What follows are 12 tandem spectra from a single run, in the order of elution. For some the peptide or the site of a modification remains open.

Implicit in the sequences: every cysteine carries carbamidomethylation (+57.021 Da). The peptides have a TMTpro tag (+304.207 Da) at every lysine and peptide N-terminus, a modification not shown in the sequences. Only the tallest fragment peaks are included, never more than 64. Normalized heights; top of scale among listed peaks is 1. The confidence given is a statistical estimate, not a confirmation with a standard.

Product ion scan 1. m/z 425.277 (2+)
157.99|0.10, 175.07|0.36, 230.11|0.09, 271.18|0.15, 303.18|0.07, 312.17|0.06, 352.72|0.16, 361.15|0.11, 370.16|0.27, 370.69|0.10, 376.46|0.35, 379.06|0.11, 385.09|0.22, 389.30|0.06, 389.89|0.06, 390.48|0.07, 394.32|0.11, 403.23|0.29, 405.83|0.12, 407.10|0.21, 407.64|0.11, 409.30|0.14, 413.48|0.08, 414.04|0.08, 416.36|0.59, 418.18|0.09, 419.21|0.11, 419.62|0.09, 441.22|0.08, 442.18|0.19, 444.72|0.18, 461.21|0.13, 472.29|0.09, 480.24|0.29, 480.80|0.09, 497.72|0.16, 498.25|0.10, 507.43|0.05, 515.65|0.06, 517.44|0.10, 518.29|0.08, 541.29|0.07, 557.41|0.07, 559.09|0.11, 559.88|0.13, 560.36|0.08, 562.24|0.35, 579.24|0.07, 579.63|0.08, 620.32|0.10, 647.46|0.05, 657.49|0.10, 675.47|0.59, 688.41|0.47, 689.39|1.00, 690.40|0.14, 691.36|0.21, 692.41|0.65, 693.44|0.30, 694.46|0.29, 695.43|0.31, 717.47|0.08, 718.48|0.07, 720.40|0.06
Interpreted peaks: no ion series assigned
Best candidate: unidentified

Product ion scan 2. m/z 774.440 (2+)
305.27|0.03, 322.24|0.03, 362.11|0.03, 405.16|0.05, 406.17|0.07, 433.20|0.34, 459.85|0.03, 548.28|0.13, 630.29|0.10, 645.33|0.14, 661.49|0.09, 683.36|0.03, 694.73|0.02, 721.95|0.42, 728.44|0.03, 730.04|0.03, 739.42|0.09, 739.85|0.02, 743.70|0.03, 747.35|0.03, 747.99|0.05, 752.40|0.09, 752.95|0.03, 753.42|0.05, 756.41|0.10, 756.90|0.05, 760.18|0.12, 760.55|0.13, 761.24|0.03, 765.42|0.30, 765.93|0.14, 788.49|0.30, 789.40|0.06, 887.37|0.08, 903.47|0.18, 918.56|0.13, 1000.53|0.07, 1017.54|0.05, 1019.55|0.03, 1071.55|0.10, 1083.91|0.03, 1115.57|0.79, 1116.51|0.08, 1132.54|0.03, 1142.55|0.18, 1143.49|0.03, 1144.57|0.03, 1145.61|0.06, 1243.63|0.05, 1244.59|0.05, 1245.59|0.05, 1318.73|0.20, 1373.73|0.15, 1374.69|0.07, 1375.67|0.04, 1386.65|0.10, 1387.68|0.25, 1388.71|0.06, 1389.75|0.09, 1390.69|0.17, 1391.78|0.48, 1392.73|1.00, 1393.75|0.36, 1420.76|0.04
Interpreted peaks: 887.37 (y8); 1000.53 (y9); 1115.57 (y10); 433.20 (b1); 548.28 (b2); 661.49 (b3); 789.40 (b4); 1373.73 (b10); 405.16 (a1); 765.42 (parent-H2O++); 1116.51 (y10 isotope); 1374.69 (b10 isotope)
Best candidate: QDIQAEILGTR [0.25]; alternatively none of these [0.75]

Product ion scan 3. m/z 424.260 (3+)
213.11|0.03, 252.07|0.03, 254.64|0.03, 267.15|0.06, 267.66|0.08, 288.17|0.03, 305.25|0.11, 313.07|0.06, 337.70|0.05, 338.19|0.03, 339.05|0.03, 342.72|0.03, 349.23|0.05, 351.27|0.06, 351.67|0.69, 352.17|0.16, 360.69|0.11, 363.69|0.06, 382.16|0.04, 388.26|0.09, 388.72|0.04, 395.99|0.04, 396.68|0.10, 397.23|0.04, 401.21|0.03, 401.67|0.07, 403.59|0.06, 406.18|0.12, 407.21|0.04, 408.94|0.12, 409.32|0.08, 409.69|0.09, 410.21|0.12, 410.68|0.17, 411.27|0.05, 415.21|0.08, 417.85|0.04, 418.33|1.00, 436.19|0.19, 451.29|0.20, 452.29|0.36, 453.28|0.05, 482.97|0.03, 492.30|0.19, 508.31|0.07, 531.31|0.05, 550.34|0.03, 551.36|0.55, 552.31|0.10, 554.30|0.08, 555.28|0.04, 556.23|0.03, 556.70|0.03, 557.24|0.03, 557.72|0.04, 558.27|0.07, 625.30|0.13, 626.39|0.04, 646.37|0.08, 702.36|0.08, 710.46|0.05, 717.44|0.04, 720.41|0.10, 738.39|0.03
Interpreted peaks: no ion series assigned
Best candidate: unknown

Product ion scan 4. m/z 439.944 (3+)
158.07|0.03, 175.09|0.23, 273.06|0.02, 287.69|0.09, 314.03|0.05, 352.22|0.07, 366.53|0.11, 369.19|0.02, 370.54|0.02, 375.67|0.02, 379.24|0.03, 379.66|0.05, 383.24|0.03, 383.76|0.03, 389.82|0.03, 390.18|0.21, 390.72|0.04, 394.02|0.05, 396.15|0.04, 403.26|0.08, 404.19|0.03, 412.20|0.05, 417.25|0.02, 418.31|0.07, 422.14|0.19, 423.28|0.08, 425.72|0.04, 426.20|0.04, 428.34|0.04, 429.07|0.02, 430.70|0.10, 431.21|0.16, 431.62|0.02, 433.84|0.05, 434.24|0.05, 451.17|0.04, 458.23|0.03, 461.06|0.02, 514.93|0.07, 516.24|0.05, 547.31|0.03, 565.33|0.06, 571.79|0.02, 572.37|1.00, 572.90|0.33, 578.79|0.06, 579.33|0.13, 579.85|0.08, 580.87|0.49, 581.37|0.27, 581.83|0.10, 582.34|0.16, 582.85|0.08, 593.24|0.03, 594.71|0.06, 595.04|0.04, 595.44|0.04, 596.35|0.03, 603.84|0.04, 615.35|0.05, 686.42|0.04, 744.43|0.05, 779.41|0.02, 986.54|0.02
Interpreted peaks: 175.09 (y1); 403.26 (y3); 516.24 (y4); 615.35 (y5); 744.43 (y6); 418.31 (b1); 287.69 (b2++); 514.93 (b6++); 572.37 (b7++); 686.42 (b3-NH3); 390.18 (a1); 404.19 (y3 isotope)
Best candidate: LREVLLDR [0.99]

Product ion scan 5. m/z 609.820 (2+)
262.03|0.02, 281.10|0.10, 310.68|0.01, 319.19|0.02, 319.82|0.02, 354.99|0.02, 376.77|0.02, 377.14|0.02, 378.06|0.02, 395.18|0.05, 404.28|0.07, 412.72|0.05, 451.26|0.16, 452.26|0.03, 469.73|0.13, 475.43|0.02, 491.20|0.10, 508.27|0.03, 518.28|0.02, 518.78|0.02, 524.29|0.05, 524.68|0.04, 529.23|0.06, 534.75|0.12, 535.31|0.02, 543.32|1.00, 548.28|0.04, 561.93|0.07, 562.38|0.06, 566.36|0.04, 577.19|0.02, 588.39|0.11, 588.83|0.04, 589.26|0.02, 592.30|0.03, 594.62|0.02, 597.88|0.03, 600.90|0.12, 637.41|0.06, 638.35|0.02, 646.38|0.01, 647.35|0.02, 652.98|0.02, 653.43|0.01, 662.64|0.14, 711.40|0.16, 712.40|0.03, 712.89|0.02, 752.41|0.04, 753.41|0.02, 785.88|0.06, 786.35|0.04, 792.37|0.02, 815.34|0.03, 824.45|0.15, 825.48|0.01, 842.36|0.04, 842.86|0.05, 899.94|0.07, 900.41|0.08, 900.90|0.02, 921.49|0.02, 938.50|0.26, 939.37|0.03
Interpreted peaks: no ion series assigned
Best candidate: no peptide assigned

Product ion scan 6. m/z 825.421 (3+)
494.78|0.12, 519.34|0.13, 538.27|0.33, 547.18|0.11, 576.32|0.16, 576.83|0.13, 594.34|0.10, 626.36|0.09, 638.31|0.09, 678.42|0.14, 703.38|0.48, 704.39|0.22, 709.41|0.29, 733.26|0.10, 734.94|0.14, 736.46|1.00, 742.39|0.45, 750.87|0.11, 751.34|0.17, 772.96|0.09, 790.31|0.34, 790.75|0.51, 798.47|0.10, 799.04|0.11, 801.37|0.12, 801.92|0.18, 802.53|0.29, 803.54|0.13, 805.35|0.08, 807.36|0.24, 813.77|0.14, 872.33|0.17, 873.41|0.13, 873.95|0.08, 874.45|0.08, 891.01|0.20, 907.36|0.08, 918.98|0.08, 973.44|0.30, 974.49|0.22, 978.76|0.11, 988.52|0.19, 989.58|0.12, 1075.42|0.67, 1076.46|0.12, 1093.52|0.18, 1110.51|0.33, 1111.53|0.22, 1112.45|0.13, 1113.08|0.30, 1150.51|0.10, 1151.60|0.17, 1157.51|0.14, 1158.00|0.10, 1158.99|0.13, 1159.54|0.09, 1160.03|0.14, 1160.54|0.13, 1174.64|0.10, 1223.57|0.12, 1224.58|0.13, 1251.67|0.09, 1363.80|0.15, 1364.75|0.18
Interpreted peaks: no ion series assigned
Best candidate: unknown

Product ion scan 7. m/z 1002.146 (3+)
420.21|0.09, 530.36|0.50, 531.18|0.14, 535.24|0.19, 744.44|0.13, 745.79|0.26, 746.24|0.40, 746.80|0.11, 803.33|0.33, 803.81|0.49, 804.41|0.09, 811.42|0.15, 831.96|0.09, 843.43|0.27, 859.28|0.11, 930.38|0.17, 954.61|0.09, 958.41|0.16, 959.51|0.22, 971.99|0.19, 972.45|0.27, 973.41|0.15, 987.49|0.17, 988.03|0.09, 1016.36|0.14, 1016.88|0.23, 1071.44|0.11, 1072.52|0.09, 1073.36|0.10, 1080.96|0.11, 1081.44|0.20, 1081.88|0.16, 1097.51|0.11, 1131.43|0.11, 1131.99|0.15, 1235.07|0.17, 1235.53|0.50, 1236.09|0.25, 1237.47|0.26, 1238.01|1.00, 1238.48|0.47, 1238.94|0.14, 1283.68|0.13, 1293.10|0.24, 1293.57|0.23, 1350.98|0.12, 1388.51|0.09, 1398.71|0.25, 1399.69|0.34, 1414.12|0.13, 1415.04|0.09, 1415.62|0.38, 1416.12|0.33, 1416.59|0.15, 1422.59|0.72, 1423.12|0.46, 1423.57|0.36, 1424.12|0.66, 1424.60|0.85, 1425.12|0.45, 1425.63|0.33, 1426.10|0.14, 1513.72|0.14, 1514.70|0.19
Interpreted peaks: no ion series assigned
Best candidate: none found

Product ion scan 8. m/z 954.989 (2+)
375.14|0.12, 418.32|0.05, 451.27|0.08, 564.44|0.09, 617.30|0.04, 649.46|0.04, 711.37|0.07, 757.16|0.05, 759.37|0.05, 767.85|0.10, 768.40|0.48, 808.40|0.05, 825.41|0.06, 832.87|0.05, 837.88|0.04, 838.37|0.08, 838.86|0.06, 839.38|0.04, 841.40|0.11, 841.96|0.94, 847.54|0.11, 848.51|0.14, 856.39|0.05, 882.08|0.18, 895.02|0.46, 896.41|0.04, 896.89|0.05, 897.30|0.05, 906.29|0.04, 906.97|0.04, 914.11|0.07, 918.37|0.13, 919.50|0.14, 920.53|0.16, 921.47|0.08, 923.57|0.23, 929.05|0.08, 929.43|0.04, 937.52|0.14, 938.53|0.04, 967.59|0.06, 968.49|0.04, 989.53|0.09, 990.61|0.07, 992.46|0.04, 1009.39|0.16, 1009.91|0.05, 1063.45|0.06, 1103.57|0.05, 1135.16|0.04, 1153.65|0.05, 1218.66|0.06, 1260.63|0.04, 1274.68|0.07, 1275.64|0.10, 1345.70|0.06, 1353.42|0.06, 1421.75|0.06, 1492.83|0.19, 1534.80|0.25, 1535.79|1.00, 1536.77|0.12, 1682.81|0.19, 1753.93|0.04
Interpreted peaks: no ion series assigned
Best candidate: no confident match

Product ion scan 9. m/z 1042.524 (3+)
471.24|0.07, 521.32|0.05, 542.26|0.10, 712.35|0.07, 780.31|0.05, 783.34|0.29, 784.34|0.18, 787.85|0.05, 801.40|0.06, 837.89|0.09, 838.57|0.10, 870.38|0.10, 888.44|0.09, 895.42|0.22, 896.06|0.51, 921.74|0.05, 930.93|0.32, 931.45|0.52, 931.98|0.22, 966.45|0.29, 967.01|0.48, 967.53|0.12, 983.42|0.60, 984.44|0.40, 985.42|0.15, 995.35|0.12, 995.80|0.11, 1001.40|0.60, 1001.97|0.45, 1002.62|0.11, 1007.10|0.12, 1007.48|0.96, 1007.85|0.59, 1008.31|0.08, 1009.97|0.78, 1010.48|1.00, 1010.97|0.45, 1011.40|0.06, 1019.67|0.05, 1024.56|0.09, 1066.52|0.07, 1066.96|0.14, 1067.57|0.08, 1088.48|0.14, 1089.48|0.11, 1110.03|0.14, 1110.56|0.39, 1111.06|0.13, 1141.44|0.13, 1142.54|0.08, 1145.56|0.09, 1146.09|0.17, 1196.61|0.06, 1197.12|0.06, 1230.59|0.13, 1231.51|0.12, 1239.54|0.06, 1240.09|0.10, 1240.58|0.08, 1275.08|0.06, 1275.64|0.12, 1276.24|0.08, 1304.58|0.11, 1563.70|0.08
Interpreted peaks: no ion series assigned
Best candidate: not identified

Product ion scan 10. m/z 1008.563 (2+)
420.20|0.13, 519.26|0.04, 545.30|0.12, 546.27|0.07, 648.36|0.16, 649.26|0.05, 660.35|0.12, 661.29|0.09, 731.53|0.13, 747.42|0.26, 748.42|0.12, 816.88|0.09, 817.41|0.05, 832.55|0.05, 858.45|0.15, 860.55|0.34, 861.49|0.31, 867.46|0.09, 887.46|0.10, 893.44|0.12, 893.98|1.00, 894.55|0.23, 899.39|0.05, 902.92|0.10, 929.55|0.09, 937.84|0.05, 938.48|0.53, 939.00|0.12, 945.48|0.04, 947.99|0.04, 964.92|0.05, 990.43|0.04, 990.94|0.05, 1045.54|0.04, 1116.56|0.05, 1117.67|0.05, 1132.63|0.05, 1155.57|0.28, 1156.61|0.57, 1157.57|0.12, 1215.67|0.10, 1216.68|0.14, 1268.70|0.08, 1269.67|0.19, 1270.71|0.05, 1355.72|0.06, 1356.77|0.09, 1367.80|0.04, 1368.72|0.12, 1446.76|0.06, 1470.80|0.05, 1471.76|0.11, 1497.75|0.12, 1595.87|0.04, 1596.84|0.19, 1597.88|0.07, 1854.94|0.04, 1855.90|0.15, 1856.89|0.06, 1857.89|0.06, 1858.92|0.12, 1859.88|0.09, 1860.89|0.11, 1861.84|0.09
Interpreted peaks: no ion series assigned
Best candidate: not identified

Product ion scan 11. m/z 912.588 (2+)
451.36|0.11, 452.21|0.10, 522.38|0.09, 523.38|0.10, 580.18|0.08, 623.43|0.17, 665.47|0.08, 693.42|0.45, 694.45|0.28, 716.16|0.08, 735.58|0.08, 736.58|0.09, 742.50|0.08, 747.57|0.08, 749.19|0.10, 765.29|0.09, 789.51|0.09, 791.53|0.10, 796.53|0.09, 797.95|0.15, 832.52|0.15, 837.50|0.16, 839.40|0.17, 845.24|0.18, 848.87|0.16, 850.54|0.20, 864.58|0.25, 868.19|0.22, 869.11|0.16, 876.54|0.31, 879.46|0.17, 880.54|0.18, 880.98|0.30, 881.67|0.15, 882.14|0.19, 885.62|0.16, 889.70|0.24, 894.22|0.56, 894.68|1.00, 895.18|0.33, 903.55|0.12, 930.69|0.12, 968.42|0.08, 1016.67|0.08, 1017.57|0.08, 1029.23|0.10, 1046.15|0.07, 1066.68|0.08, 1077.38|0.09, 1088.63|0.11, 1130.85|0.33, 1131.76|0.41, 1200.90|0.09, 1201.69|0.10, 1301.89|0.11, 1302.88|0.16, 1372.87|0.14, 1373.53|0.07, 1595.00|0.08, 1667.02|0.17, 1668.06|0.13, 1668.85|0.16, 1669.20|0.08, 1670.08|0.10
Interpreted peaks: no ion series assigned
Best candidate: unassigned

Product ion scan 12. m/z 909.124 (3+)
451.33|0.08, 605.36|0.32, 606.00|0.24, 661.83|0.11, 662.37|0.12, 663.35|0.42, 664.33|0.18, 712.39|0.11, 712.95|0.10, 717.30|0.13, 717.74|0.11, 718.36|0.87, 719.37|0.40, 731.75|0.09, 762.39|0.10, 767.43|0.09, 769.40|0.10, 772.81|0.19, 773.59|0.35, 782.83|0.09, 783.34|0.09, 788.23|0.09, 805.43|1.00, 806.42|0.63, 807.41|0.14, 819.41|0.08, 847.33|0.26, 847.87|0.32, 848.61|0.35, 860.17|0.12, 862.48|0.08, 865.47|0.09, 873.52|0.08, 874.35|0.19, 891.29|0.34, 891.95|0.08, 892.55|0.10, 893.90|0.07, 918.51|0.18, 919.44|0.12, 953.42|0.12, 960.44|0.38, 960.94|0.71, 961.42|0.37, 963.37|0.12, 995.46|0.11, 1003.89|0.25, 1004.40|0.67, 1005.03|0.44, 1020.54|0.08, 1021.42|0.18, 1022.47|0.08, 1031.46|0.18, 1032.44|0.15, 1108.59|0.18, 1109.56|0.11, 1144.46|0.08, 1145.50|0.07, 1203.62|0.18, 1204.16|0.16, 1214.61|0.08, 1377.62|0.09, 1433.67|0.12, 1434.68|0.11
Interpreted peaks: no ion series assigned
Best candidate: no reliable match

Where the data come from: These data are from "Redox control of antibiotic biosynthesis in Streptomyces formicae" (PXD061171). The biological material was derived from Streptomyces formicae. The sample: material: whole-cell biomass; medium: SFM agar; time: 5 days growth. Proteolytic enzyme: trypsin. Fragmentation by CID; spectra measured on Orbitrap Eclipse. Expect fragment mass errors of up to 0.5 m/z.